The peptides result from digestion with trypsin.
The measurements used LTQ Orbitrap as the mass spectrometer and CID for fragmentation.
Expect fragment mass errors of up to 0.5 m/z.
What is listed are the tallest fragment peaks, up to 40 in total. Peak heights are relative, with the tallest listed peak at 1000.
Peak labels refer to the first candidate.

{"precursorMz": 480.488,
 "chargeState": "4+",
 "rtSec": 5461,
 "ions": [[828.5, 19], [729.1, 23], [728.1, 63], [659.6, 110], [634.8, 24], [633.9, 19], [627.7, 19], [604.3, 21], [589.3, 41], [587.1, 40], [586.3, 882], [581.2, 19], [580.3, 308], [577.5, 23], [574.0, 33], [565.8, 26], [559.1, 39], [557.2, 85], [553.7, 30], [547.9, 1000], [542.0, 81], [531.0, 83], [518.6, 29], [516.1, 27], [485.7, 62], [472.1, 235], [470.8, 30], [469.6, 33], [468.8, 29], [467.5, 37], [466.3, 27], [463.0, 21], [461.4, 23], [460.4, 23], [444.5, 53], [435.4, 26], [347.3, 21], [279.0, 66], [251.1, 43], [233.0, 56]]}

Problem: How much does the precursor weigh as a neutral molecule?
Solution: First m/z − 1.00728, then × 4: 1917.923 Da.

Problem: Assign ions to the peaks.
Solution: 251.1 a2, 279.0 b2, 347.3 y3, 460.4 y4, 547.9 y14³⁺, 580.3 y15-H2O³⁺ or y15-NH3³⁺, 586.3 y15³⁺, 589.3 y5, 659.6 y11²⁺

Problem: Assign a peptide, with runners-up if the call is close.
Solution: YDSVHGQWKNDELTVK (0.99)

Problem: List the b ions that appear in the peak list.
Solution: b2.

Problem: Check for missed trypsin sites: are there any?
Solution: Cleavage did not occur after K9; the total is 1.

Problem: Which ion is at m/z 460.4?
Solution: The annotation at m/z 460.4 is y4, which stands for the last 4 residues (LTVK), charge 1+.

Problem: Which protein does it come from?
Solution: Glyceraldehyde-3-phosphate dehydrogenase, cytosolic (GAPC1, P34922, Pisum sativum), residues 50 to 65 (other genes whose proteins hold it: 3).